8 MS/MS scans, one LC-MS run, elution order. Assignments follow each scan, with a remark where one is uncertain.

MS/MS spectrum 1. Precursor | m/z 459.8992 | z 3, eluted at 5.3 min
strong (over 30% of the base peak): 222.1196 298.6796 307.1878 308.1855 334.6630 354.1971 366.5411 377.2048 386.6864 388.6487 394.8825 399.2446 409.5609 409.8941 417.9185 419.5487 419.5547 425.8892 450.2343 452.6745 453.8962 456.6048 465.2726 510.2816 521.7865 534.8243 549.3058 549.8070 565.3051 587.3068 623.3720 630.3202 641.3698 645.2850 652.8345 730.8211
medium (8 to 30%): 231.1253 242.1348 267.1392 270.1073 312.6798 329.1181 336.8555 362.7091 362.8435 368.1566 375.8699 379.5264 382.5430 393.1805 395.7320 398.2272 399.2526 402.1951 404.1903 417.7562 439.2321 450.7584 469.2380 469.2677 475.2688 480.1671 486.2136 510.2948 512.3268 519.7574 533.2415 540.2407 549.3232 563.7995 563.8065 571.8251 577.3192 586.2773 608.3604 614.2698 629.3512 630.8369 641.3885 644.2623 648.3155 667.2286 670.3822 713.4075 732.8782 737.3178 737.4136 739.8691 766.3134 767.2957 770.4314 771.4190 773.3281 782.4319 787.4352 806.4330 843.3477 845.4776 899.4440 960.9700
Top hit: RKNIEEKSGMEG
Est. probability: 75%
Other candidates: none found
Labelled peaks:
mz,ion
480.1671,y5
737.3178,y7
399.2446,b3
512.3268,b4
641.3698,b5
521.7865,b9 2+
587.3068,b10 2+
623.3720,b5-H2O
312.6798,b5-NH3 2+
377.2048,b6-NH3 2+
453.8962,parent-H2O 3+

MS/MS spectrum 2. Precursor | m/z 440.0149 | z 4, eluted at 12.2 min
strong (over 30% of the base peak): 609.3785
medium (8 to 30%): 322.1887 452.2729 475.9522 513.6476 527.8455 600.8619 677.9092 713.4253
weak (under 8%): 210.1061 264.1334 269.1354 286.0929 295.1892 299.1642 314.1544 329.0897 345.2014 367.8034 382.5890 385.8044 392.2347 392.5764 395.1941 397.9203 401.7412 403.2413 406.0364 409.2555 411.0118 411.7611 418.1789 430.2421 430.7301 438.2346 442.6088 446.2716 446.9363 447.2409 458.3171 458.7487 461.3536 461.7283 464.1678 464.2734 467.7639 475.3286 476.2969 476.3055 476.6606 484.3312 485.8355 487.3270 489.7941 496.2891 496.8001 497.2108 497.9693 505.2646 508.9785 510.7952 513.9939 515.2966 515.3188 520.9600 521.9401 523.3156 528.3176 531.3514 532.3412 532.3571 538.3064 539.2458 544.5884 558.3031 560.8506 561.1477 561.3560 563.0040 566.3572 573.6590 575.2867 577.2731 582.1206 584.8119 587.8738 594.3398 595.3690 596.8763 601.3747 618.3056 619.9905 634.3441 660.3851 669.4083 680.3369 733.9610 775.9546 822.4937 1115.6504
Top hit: AFIAHPKLGKRIRSY
Est. probability: 95%
Other candidates: none found
Elemental formula: C82H133N25O18; Precursor mass error: +2.5 ppm
Labelled peaks:
mz,ion
822.4937,y6
496.8001,y8 2+
560.8506,y9 2+
609.3785,y10 2+
677.9092,y11 2+
452.2729,y11 3+
713.4253,y12 2+
475.9522,y12 3+
513.6476,y13 3+
600.8619,y10-NH3 2+
523.3156,b10-H2O 2+
601.3747,b11-H2O 2+
322.1887,int(IAH)
476.2969,int(HPKL)
561.3560,y9 2+ 13C

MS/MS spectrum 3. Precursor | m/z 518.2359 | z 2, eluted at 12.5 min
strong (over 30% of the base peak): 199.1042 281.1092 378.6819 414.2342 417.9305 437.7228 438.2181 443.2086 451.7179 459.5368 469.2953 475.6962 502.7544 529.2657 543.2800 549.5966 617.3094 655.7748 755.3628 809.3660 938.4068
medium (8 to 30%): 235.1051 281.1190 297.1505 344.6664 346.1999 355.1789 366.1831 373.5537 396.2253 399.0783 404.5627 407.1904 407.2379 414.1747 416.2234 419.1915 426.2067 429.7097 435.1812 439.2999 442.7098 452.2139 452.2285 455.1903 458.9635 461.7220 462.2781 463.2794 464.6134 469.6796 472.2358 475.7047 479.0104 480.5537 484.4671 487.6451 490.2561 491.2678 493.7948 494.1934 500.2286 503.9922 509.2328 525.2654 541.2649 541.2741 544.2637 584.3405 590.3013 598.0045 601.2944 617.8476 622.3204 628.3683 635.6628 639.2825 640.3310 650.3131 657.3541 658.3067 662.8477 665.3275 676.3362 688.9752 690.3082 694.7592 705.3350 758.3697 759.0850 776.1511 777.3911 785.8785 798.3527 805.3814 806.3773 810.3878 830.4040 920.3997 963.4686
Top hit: PEGEKVDFD
Est. probability: 95%
Other candidates: none found
Elemental formula: C45H66N10O18; Precursor mass error: +1.5 ppm
Labelled peaks:
mz,ion
281.1092,y2
809.3660,y7
938.4068,y8
541.2649,b5
640.3310,b6
755.3628,b7
451.7179,b8 2+
920.3997,y8-H2O
622.3204,b6-H2O
442.7098,b8-H2O 2+
443.2086,b8-NH3 2+
199.1042,a2
509.2328,parent-H2O 2+
414.2342,int(GEKV)

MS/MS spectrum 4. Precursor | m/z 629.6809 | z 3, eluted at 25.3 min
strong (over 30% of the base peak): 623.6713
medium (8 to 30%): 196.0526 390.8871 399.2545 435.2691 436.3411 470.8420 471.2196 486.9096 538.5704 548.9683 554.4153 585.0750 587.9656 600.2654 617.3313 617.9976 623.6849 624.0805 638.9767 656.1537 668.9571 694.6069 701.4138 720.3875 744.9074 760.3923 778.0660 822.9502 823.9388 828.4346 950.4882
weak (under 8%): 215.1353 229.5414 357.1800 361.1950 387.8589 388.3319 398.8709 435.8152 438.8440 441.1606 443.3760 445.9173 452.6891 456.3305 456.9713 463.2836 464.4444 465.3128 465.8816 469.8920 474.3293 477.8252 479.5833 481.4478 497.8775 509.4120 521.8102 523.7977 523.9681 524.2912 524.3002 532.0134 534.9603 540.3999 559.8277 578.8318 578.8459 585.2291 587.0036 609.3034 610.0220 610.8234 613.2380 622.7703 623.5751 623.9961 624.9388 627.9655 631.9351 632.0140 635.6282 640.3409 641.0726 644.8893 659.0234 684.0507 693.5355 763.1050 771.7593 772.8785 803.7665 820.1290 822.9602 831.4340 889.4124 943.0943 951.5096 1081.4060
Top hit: ELDQNLKPTKPMRFLG
Est. probability: 55%
Other candidates: none found
Labelled peaks:
mz,ion
720.3875,y6
523.7977,y9 2+
701.4138,y12 2+
822.9502,y14 2+
548.9683,y14 3+
600.2654,b5
578.8318,y10-H2O 2+
623.6713,parent-H2O 3+
623.9961,parent-NH3 3+
357.1800,int(LDQ)
471.2196,int(LDQN)
524.3002,y9 2+ 13C

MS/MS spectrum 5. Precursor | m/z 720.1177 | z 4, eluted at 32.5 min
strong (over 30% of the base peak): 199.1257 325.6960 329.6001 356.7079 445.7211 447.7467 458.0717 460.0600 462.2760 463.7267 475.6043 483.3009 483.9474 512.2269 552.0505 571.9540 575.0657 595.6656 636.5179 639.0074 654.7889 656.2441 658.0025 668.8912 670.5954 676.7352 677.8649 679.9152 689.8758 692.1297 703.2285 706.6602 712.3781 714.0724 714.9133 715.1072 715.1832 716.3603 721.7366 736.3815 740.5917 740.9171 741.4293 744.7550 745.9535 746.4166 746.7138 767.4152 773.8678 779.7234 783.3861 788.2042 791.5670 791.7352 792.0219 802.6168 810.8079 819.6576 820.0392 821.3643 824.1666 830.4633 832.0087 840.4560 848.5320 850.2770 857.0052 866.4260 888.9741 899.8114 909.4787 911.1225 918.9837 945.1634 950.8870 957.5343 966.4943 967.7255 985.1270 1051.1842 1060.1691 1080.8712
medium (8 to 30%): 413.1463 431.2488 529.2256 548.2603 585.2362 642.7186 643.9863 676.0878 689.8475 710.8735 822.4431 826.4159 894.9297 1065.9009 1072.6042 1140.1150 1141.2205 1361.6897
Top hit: no peptide assigned

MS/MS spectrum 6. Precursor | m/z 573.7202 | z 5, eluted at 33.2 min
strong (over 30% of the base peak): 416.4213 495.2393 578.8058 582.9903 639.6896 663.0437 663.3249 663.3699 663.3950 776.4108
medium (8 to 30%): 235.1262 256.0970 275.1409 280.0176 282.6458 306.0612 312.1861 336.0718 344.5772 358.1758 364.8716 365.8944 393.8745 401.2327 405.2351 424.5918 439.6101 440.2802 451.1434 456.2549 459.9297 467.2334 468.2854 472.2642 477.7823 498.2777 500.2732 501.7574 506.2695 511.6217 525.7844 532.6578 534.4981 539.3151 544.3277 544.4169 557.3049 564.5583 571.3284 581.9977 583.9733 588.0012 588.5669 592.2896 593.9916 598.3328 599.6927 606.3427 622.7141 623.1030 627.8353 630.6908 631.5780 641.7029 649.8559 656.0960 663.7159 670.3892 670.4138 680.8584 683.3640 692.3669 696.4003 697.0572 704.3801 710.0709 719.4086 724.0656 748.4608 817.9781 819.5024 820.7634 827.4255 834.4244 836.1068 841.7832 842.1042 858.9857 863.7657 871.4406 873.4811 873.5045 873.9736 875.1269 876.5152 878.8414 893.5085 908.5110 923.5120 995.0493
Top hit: IVLLAKWYEKFFGRLSHLNLCVTN
Est. probability: 35%
Other candidates: none found
Labelled peaks:
mz,ion
663.3249,y6
776.4108,y7
557.3049,y10 2+
696.4003,b11 2+
876.5152,b14 2+
697.0572,b17 3+

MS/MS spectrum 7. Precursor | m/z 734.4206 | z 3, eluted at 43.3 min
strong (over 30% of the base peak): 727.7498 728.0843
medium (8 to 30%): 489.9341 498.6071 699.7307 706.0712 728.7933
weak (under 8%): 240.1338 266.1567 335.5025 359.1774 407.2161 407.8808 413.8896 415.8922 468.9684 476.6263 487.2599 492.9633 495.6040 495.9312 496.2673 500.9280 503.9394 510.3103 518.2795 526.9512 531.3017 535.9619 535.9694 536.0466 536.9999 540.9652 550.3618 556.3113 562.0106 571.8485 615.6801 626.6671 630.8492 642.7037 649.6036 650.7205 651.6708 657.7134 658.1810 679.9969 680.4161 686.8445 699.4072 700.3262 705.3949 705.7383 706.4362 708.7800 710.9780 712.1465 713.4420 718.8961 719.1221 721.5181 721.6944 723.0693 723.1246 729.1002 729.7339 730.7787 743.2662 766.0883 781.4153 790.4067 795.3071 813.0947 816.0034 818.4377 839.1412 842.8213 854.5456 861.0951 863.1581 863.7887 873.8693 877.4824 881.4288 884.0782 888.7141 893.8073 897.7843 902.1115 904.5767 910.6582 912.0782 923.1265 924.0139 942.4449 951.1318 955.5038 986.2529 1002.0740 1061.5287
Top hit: FRGGLSHSLRKQAWKFLLG
Est. probability: 30%
Other candidates: none found
Labelled peaks:
mz,ion
680.4161,y11 2+
531.3017,b5
266.1567,b5 2+
955.5038,b9
556.3113,b10 2+

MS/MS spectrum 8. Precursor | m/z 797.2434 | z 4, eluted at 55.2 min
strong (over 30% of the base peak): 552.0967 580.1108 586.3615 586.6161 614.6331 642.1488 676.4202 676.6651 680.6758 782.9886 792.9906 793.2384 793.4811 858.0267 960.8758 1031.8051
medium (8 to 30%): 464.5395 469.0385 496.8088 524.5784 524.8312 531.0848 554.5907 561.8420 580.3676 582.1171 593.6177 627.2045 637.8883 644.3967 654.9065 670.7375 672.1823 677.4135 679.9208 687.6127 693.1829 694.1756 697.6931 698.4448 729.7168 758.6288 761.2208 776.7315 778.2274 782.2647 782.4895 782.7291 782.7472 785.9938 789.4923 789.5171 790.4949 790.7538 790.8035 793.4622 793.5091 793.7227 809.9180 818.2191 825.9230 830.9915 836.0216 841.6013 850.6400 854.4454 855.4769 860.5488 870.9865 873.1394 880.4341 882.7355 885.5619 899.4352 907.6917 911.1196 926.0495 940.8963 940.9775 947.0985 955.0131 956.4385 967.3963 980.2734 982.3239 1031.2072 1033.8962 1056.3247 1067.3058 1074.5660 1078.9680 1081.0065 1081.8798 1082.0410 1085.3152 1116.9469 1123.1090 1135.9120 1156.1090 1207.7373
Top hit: unknown

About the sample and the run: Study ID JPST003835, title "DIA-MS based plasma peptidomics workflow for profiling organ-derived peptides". The sample under study is from Mus musculus. Conditions of this sample: material: muscle; extract: endogenous peptide extract. Peptides analyzed as is, no protease digest. The mass spectrometer used for acquisition was timsTOF HT.